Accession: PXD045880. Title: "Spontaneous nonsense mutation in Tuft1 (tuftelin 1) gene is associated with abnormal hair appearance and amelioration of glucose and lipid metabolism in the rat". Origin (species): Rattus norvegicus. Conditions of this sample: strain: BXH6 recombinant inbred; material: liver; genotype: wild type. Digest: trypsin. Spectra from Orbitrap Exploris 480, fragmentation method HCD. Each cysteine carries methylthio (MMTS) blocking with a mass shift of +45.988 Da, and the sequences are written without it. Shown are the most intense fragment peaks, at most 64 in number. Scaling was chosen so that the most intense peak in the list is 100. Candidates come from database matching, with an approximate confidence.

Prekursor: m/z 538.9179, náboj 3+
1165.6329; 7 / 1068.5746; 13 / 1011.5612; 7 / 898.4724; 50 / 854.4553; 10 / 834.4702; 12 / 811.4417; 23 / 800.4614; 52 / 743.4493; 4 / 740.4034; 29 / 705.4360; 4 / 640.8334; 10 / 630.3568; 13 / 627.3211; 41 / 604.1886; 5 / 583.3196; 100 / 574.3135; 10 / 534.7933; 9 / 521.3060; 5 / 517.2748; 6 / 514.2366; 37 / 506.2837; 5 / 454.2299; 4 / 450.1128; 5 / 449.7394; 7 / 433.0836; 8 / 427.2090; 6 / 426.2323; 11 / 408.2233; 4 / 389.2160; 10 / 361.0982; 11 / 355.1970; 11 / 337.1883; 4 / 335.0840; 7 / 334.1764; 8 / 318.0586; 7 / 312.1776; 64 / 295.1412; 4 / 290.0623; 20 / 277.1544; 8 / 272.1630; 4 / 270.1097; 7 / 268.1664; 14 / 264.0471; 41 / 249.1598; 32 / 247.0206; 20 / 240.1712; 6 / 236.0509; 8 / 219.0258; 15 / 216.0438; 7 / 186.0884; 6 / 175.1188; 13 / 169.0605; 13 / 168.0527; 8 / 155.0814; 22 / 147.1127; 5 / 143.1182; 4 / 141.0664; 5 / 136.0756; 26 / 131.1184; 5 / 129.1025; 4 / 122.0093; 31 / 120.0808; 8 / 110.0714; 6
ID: CNADPGLSALLSDHR (0.99)
Modifications: only the fixed ones | Chemical formula: C65H107N21O23S2 | Mass error: +1.8 ppm | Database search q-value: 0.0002 | Neutral mass: 1613.732 Da
Marked peaks: 110.0714 = Imm-H, 122.0093 = a1, 155.0814 = internal PG, 175.1188 = y1, 186.0884 = internal NA, 236.0509 = a2, 247.0206 = b2-NH3, 264.0471 = b2, 268.1664 = internal PGL, 270.1097 = internal DPG, 312.1776 = y2, 318.0586 = b3-NH3, 335.0840 = b3, 355.1970 = internal PGLS, 426.2323 = internal PGLSA, 427.2090 = y3, 433.0836 = b4-NH3, 449.7394 = y8++, 450.1128 = b4, 506.2837 = y9++, 514.2366 = y4, 534.7933 = y10++, 574.3135 = y11-H2O++, 583.3196 = y11++, 604.1886 = b6, 627.3211 = y5, 640.8334 = y12++, 740.4034 = y6, 811.4417 = y7, 898.4724 = y8, 1011.5612 = y9, 1068.5746 = y10, 1165.6329 = y11
Probable second peptide in the scan: YLGLLENVR, 2+, precursor 538.81. Ions: 277.1544 = b2, 334.1764 = b3, 517.2748 = y4, 630.3568 = y5, 800.4614 = y7